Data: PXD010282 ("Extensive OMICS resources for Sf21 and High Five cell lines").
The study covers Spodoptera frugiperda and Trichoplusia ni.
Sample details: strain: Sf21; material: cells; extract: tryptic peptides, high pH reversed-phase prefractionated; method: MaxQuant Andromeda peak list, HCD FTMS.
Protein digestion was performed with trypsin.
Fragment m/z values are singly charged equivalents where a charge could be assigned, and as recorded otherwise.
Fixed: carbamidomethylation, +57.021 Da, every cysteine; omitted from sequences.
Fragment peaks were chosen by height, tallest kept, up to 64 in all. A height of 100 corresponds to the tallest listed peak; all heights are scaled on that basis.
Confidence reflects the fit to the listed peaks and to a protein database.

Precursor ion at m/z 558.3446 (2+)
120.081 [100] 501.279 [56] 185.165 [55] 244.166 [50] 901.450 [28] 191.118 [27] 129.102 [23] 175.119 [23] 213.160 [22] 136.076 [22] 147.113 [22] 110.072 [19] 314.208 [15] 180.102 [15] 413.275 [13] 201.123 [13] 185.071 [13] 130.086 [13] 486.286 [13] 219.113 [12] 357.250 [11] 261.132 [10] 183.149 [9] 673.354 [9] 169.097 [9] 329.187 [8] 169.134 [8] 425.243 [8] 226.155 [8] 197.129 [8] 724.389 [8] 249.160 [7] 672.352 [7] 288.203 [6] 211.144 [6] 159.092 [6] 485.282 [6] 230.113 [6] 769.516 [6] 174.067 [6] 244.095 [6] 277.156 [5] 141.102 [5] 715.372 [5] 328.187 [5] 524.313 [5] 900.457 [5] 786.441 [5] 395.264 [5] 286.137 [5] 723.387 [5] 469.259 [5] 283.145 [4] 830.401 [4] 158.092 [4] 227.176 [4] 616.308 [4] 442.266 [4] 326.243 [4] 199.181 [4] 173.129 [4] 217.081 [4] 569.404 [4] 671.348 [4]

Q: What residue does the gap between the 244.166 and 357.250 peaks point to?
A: The two peaks differ by 113.084; this matches leucine or isoleucine (L/I), residue mass 113.084.

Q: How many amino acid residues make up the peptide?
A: Length: 10 residues.

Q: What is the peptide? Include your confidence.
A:
1) FAQSLLVIPK [99%]

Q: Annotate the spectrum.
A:
ion	m/z
y1 +K	147.11
y2 +P	244.17
y3 +I	357.25
y5 +LV	569.40
y7 +SL	769.52
b2 +FA	219.11
y1-H2O	129.10
y1-NH3	130.09
y2-H2O	226.16
a2	191.12
int(SLL)	314.21
int(LLV)	326.24
int(SLLV)	413.28
int(QSLL)	442.27
F immonium	120.08

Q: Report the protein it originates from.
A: T-complex protein 1 subunit alpha (LOC118269738, A0A2H1X176, Spodoptera frugiperda), residues 444 to 453 (shared; other genes: 1).

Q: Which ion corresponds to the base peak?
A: The peak at m/z 120.081 is F immonium: the immonium ion of phenylalanine.